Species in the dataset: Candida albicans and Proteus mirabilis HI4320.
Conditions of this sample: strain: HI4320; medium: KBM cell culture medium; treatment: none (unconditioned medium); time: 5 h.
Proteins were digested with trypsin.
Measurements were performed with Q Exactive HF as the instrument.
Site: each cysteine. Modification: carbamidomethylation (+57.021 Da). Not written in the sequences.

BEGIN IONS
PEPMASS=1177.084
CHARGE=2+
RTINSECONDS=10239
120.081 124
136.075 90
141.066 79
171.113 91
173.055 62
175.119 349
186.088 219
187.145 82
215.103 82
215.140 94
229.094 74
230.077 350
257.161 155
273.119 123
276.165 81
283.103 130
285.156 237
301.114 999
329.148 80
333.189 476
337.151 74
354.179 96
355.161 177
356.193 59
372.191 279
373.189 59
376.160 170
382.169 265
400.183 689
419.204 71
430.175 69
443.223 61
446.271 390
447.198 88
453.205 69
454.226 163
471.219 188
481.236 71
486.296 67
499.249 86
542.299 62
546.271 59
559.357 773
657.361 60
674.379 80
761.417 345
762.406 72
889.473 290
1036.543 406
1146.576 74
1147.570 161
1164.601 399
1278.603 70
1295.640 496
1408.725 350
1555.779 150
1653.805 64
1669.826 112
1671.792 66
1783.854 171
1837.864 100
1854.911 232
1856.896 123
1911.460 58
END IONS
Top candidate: VDGGAVANNFLMQFQSDILGTR
Match confidence: 0.99
Molecular formula: C102H161N29O33S
Theoretical neutral mass: 2352.1532 Da
Share of listed intensity explained: 78%
Backbone bonds with an ion: 18 of 21
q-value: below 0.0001
Species: Proteus mirabilis
Annotation: F immonium (120.081), int. AV (171.113), int. DG (173.055), y1 (175.119), int. AN (186.088), b2 (215.103), int. NN (229.094), int. DGG (230.077), y2 (276.165), int. VAN (285.156), int. DGGA (301.114), b4 (329.148), y3 (333.189), int. AVAN (356.193), a5 (372.191), int. LMQ (373.189), int. NNF (376.160), b5-18 (382.169), b5 (400.183), y4 (446.271), int. ANNF (447.198), b6-18 (481.236), b6 (499.249), y5 (559.357), y6-17 (657.361), y6 (674.379), y7 (761.417), y8 (889.473), y9 (1036.543), y10-17 (1147.570), y10 (1164.601), y11-17 (1278.603), y11 (1295.640), y12 (1408.725), y13 (1555.779), y14 (1669.826), y16 (1854.911)